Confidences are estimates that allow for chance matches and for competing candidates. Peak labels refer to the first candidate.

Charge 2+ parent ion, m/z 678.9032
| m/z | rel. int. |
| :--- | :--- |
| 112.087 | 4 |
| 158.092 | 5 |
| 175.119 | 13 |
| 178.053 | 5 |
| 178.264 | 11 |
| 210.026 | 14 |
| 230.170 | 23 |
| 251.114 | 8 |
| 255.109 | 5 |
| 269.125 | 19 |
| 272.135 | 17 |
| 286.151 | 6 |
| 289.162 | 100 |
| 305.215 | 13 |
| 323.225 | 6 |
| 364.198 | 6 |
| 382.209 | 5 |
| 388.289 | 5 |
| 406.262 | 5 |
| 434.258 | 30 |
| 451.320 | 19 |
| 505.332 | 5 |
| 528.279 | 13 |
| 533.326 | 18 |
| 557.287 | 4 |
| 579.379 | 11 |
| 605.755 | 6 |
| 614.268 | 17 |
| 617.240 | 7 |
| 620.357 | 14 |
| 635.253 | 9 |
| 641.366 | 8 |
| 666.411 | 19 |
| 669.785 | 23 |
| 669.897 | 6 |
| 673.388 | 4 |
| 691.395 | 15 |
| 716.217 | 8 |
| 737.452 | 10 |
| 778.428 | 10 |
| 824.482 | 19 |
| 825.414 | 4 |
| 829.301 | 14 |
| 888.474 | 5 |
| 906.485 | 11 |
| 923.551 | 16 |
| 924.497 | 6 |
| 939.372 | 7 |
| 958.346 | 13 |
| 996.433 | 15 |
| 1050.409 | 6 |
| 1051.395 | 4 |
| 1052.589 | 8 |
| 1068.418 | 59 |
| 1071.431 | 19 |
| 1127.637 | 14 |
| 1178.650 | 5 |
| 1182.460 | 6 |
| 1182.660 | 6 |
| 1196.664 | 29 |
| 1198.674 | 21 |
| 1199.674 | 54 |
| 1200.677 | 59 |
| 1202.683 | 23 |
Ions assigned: y1 (451.32), y2 (579.38), y3 (666.41), y4 (737.45), y5 (824.48), y6 (923.55), b1 (434.26), b2 (533.33), b3 (620.36), b4 (691.40), b5 (778.43), b6 (906.49), b4-H2O (673.39), b6-H2O (888.47), a1 (406.26), a2 (505.33), precursor-H2O 2+ (669.90), whole tag (305.22)
Potential peptides:
#1 (tmtpro)-EVSASQK(tmtpro) (prob. 99%)
Modifications: a TMTpro tag on the N-terminus and a TMTpro tag on K7
Bond coverage: 6 of 6
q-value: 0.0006
From protein: A-kinase anchor protein 12 (Akap12, Q9WTQ5)
Position in protein: 1460-1466
Organism: Mus musculus

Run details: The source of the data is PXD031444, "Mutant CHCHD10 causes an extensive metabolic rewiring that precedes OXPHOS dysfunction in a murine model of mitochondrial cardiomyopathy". The sample under study is from Mus musculus. Experimental condition: material: heart. Proteins were digested with trypsin. Data were collected with HCD fragmentation on Orbitrap Fusion Lumos.